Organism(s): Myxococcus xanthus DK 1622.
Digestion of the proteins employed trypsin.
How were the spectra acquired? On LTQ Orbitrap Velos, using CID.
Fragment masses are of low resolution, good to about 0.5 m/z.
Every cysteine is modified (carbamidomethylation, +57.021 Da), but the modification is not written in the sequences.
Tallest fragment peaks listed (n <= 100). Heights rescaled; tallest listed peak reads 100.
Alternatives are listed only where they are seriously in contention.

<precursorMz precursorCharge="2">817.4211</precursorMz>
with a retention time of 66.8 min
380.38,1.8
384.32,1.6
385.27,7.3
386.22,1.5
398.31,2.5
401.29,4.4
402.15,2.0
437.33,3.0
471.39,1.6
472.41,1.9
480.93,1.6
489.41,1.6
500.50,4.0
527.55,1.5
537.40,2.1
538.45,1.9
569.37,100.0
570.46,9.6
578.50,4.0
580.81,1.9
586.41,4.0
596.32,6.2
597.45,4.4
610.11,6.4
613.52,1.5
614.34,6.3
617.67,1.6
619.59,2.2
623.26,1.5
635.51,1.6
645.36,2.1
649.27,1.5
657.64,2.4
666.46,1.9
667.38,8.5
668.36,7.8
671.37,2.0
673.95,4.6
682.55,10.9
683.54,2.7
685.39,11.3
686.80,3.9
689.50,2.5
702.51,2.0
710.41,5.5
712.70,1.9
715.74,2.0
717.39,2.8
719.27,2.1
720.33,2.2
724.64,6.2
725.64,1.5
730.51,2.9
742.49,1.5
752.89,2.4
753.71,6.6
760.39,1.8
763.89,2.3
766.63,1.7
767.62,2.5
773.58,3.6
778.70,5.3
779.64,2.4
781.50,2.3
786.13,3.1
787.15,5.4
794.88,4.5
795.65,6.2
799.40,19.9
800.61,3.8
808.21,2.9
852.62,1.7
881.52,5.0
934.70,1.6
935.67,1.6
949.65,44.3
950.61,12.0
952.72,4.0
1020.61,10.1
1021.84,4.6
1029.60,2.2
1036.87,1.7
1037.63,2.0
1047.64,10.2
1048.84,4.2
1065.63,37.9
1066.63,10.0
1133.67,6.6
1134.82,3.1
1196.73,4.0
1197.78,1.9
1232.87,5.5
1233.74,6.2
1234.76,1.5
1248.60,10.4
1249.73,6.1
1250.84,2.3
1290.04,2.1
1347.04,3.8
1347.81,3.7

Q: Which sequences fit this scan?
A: WTGGPDAPVAIPAPER
Chance of being right: 99%

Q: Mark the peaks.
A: {"y5": 569.37, "y9": 949.65, "b11": 1065.63, "y9 iso1": 950.61, "b7": 685.39, "y6": 682.55, "b11-H2O": 1047.64, "y10": 1020.61, "b11 iso1": 1066.63, "y5 iso1": 570.46, "b7-H2O": 667.38, "b6": 614.34, "b6-H2O": 596.32, "b13": 1233.74, "b9": 881.52, "y14^2": 673.95, "y3": 401.29, "b11-H2O iso1": 1048.84, "a6": 586.41, "y6 iso1": 683.54, "a11": 1037.63, "b13 iso1": 1234.76}

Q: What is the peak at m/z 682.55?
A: m/z 682.55, ion y6, the last 6 residues (IPAPER), charge 1+.

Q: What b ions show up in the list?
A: b6, b7, b9, b11 and b13.

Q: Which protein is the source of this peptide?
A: Peptidase, M16 (Pitrilysin) family (MXAN_3713, Q1D624), residues 254 to 269.